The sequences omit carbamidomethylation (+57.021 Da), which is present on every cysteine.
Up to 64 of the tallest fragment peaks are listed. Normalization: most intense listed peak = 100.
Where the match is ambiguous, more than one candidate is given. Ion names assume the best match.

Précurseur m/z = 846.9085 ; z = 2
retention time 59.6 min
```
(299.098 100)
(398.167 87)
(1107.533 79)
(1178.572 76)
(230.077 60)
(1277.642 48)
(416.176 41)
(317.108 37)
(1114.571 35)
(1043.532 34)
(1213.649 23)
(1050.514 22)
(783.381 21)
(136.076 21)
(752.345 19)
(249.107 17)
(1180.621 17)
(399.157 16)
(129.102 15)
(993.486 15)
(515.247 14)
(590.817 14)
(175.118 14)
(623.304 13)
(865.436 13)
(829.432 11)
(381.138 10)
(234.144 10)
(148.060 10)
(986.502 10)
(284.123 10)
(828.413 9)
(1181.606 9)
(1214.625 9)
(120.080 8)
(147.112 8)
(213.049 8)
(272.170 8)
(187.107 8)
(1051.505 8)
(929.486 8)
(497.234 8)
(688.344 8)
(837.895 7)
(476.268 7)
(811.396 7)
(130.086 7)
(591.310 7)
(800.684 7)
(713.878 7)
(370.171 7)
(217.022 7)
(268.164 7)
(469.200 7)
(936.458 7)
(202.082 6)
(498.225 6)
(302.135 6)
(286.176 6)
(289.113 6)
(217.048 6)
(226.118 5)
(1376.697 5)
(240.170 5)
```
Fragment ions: 147.112 (y1 +K), 234.144 (y2 +S), 476.268 (y4 +EL), 623.304 (y5 +M(ox)), 752.345 (y6 +E), 865.436 (y7 +I), 936.458 (y8 +A), 993.486 (y9 +G), 1050.514 (y10 +G), 1107.533 (y11 +G), 1178.572 (y12 +A), 1277.642 (y13 +V), 1376.697 (y14 +V), 230.077 (b2 +ND), 317.108 (b3 +S), 416.176 (b4 +V), 515.247 (b5 +V), 129.102 (y1-18), 130.086 (y1-17), 688.344 (y6-64), 929.486 (y9-64), 1043.532 (y11-64), 1114.571 (y12-64), 213.049 (b2-17), 299.098 (b3-18), 398.167 (b4-18), 399.157 (b4-17), 497.234 (b5-18), 498.225 (b5-17), 202.082 (a2), 289.113 (a3), 837.895 (p-18^2), 187.107 (int SV), 268.164 (int SVV-18), 284.123 (int DSV-18), 286.176 (int SVV), 302.135 (int DSV)
First choice: NDSVVAGGGAIEM(ox)ELSK - very high, 99%
Theoretical neutral mass: 1691.8036 Da; Precursor mass error: -0.7 ppm; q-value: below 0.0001; Observed mass: 1691.802 Da; Order not shown by the fragments: N1-D2, E14-L15

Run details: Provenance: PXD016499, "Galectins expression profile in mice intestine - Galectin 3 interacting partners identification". The biological source of the sample is Mus musculus. Conditions of this sample: strain: C57BL/6; material: jejunum enterocytes. Proteins were proteolysed with trypsin. Peptide fragmentation: HCD.